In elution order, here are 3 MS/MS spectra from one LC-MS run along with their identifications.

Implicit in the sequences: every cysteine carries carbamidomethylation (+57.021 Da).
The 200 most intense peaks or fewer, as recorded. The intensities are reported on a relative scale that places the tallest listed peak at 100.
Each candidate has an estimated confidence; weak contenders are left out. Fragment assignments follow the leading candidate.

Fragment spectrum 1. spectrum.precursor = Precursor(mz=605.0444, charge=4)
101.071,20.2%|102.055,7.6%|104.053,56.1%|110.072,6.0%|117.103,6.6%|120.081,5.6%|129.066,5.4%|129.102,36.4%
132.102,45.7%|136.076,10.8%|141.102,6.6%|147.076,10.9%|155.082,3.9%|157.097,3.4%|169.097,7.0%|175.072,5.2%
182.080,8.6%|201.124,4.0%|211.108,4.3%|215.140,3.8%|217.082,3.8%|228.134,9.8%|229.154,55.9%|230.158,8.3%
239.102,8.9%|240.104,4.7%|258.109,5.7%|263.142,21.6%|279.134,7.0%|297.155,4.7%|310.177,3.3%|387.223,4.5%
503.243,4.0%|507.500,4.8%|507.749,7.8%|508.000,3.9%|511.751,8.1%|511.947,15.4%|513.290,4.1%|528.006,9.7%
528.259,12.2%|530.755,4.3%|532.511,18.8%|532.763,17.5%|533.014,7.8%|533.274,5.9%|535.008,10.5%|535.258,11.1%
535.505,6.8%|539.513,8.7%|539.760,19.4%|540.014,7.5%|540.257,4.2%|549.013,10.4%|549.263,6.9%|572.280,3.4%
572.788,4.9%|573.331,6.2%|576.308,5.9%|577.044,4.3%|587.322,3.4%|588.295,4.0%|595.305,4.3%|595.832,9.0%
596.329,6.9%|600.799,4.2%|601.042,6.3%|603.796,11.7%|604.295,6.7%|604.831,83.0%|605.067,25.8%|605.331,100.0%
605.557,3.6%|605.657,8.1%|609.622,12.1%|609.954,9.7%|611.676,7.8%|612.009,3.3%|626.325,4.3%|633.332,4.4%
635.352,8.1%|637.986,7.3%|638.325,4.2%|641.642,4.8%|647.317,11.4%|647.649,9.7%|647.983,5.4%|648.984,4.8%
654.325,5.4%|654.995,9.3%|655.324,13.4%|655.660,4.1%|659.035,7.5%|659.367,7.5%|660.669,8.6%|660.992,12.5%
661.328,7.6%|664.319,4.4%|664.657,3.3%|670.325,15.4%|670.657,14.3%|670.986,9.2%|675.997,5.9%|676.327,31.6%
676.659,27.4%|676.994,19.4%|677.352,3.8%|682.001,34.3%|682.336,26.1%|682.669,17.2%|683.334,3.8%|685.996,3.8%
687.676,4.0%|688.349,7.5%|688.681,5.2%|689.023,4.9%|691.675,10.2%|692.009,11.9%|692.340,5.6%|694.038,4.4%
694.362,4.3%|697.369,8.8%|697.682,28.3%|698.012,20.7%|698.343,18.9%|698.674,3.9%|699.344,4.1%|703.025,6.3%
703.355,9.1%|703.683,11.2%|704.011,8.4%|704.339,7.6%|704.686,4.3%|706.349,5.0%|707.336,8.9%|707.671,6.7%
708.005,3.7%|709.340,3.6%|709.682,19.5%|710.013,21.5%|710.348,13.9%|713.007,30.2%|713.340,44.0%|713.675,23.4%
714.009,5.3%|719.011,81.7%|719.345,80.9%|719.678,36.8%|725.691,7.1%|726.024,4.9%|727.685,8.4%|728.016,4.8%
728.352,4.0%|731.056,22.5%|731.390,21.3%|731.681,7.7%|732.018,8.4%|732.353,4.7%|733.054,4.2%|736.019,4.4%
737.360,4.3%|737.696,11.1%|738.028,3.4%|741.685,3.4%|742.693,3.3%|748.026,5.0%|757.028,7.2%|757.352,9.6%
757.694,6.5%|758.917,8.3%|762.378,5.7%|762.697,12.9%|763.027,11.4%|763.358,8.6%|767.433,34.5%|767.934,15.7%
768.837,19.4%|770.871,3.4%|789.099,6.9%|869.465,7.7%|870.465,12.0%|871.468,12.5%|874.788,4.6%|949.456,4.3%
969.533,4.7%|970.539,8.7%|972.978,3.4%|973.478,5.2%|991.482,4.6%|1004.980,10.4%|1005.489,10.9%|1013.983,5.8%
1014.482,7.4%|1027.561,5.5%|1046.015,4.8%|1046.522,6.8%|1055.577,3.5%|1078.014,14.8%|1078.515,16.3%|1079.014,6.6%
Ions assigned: y1 at 132.102 | y2 at 263.142 | y6 at 706.349 | b2 at 175.072 | b6 at 677.352 | b9 at 949.456 | b10 2+ at 539.760 | b12 2+ at 654.325 | b16 3+ at 609.622 | b17 3+ at 647.317 | b18 2+ at 1013.983 | b18 3+ at 676.327 | b19 2+ at 1078.014 | b19 3+ at 719.011 | b20 3+ at 762.697 | y8-H2O at 991.482 | b10-H2O 2+ at 530.755 | b18-H2O 2+ at 1004.980 | a2 at 147.076 | p-NH3 4+ at 600.799 | internal RMNT at 503.243 | imm Q at 101.071 | imm E at 102.055 | imm M at 104.053 | b10 2+ 13C at 540.257 | b16 3+ 13C at 609.954 | b17 3+ 13C at 647.649 | b17 3+ 13C2 at 647.983 | b18 3+ 13C at 676.659 | b18 3+ 13C2 at 676.994 | b19 3+ 13C at 719.345 | b19 3+ 13C2 at 719.678 | b20 3+ 13C at 763.027 | b20 3+ 13C2 at 763.358 | b18-H2O 2+ 13C at 1005.489 | b18 2+ 13C at 1014.482 | b19 2+ 13C at 1078.515 | b19 2+ 13C2 at 1079.014
Best match: SSSKRMNTGEKTTM[+15.9949]RDLSQML
Posterior probability: 85%
Also possible: other (15%)

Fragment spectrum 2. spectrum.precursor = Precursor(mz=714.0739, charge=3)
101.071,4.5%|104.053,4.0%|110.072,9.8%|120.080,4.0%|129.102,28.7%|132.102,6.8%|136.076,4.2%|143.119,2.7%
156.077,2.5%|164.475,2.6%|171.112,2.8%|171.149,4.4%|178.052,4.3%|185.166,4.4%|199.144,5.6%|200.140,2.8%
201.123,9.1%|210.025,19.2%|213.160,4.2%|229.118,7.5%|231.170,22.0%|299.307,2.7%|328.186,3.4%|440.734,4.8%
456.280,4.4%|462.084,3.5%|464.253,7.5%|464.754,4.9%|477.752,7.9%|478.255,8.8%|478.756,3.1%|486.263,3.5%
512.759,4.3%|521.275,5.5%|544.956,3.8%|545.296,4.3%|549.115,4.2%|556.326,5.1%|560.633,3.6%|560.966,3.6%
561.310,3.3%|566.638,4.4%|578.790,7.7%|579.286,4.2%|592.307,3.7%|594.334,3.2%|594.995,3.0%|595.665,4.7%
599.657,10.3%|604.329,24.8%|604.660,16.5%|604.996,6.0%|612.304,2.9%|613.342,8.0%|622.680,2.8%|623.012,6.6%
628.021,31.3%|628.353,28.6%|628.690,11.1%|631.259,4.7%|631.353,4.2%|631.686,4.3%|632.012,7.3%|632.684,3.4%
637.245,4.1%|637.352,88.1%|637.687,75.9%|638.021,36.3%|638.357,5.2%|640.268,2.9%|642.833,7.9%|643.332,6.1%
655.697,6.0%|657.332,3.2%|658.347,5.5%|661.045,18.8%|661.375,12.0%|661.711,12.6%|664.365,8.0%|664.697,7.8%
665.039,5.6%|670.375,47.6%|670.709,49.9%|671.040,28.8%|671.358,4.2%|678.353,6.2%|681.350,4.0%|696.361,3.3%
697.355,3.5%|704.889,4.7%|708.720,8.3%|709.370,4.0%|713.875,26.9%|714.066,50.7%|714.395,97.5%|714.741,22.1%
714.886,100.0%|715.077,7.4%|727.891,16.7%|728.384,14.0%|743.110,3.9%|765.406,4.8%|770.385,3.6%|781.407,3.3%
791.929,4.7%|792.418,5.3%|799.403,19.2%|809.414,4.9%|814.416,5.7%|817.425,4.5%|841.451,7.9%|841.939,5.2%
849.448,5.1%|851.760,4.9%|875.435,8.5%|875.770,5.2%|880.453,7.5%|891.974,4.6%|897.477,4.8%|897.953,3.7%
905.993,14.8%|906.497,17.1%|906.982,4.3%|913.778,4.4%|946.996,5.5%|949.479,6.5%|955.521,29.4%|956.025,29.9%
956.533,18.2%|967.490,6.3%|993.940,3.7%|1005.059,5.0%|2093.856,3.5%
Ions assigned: y1 at 132.102 | y2 at 231.170 | b5 at 613.342 | b7 at 799.403 | b8 2+ at 464.253 | b9 2+ at 521.275 | b10 2+ at 578.790 | b11 2+ at 642.833 | b12 2+ at 678.353 | b13 2+ at 727.891 | b14 2+ at 791.929 | b15 2+ at 849.448 | b16 2+ at 905.993 | b17 2+ at 955.521 | b18 2+ at 1005.059 | y2-H2O at 213.160 | b9-NH3 2+ at 512.759 | b16-NH3 2+ at 897.477 | internal DLV at 328.186 | internal VKDL at 456.280 | internal KNDK at 486.263 | imm Q at 101.071 | b8 2+ 13C at 464.754 | b10 2+ 13C at 579.286 | b11 2+ 13C at 643.332 | b16 2+ 13C at 906.497 | b17 2+ 13C at 956.025 | b17 2+ 13C2 at 956.533
Best match: RQKAEADKNDKAVKDLVVL
Posterior probability: 99%

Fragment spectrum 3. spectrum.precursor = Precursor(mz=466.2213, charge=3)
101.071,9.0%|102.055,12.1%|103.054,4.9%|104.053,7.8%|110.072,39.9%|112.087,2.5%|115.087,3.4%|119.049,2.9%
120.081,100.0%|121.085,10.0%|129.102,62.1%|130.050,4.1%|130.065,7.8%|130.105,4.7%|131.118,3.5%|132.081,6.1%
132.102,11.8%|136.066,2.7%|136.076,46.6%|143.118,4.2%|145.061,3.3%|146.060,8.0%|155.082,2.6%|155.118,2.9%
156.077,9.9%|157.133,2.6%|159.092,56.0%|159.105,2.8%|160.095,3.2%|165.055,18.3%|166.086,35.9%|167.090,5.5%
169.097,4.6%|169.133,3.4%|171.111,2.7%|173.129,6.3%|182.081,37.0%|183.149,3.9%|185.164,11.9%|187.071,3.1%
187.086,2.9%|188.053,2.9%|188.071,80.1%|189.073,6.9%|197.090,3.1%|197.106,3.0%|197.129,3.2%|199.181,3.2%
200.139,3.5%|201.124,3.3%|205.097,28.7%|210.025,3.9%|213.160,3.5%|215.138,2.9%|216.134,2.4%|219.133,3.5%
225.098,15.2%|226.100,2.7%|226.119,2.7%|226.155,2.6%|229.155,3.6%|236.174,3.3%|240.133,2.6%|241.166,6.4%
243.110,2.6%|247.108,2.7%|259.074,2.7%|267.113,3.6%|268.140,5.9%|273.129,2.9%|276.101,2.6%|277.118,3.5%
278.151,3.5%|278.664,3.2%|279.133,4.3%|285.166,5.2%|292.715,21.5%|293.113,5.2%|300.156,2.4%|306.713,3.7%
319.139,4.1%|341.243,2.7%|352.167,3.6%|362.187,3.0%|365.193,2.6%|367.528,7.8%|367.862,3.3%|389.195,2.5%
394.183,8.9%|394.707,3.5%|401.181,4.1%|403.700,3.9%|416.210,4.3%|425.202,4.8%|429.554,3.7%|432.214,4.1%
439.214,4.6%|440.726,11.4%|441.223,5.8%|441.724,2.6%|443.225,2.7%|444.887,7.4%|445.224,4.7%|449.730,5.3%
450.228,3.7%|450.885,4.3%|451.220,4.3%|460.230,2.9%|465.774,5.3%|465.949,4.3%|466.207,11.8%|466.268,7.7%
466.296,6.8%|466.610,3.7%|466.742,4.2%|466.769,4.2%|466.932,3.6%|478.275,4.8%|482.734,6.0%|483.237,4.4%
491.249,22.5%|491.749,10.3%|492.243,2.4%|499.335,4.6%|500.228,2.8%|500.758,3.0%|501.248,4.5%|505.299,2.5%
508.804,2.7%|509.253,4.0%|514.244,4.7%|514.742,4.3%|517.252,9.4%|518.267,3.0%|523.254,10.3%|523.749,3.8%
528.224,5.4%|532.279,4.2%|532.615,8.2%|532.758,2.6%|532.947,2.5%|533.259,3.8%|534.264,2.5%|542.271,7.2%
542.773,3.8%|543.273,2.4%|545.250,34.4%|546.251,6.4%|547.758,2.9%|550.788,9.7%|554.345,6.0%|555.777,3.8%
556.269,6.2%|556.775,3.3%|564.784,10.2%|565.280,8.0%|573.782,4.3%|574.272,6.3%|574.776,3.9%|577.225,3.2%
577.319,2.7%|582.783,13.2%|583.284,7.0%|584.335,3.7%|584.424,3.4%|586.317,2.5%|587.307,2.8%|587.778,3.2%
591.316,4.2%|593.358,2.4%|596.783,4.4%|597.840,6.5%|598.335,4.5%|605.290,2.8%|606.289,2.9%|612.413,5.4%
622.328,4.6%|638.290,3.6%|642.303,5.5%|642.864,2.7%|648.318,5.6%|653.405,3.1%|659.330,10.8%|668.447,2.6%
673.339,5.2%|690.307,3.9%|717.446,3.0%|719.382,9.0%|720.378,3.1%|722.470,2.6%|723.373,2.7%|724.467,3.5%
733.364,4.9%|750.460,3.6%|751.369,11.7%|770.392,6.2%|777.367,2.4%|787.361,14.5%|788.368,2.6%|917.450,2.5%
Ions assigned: y1 at 205.097 | y2 at 352.167 | b2 at 285.166 | b3 at 416.210 | b4 at 545.250 | b4 2+ at 273.129 | b5 at 642.303 | b6 at 770.392 | b7 2+ at 449.730 | b8 2+ at 523.254 | b9 2+ at 596.783 | y1-H2O at 187.086 | y7-CH4SO at 917.450 | b2-NH3 at 268.140 | b4-NH3 at 528.224 | b7-H2O 2+ at 440.726 | b8-H2O 2+ at 514.244 | b9-H2O 2+ at 587.778 | a1 at 101.071 | a4 at 517.252 | p-CH4SO 3+ at 444.887 | internal PKQM[+15.9949] at 501.248 | internal PKQM[+15.9949]F at 648.318 | imm E at 102.055 | imm M at 104.053 | imm R-NH3 at 112.087 | imm F at 120.081 | imm W at 159.092 | imm F 13C at 121.085 | imm W 13C at 160.095 | b7-H2O 2+ 13C at 441.223 | b7-H2O 2+ 13C2 at 441.724 | p-CH4SO 3+ 13C at 445.224 | b7 2+ 13C at 450.228 | b8-H2O 2+ 13C at 514.742 | b4 13C at 546.251
Best match: QRMEPKQM[+15.9949]FW
Posterior probability: 99%

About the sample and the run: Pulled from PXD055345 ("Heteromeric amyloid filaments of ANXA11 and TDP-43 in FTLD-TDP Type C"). Material from Homo sapiens was analysed. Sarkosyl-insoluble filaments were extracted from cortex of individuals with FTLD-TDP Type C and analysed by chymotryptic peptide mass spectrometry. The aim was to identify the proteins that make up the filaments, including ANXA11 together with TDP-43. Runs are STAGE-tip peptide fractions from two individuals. Sample details: material: prefrontal cortex, sarkosyl-insoluble filament extract; clinical group: FTLD-TDP type C; extract: sarkosyl-insoluble, chymotrypsin digest; fraction: 4. Enzymatic digestion was performed using chymotrypsin. For these measurements the instrument was Q Exactive Plus and fragmentation was done by HCD.